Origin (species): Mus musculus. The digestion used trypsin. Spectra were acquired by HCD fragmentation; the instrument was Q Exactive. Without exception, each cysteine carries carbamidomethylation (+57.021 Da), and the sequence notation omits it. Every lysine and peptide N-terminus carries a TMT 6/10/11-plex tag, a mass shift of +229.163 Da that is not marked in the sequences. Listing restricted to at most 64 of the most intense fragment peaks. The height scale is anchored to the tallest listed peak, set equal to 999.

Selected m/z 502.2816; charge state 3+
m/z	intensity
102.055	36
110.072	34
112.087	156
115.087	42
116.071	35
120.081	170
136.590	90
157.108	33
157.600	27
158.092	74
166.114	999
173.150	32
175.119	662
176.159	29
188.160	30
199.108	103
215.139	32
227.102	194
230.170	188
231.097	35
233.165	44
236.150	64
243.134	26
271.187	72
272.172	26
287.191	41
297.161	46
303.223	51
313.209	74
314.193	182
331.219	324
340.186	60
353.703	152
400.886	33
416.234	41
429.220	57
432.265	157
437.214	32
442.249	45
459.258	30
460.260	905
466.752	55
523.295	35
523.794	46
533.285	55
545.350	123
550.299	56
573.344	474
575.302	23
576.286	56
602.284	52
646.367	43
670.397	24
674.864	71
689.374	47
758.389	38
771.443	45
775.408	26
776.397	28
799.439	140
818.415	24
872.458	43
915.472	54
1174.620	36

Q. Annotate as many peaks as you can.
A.
175.119	y1
166.114	y2++
297.161	y4++
353.703	y5++
466.752	y7++
523.295	y8++
331.219	b1
460.260	b2
573.344	b3
670.397	b4
799.439	b5
1174.620	b8
157.108	y1-H2O
158.092	y1-NH3
313.209	y2-H2O
314.193	y2-NH3
157.600	y2-NH3++
429.220	y3-NH3
575.302	y4-H2O
576.286	y4-NH3
689.374	y5-NH3
818.415	y6-NH3
915.472	y7-NH3
442.249	b2-H2O
303.223	a1
432.265	a2
545.350	a3
771.443	a5
199.108	PE-CO internal
215.139	EL-CO internal
227.102	PE internal
243.134	EL internal
340.186	ELP internal
602.284	PELFD internal
102.055	immonium E
112.087	immonium R-NH3
120.081	immonium F
230.170	intact tag

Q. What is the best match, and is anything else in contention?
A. TELPELFDRR, 0.99

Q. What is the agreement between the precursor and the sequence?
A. The m/z should be 502.2822 in theory, so the error is -1.2 ppm.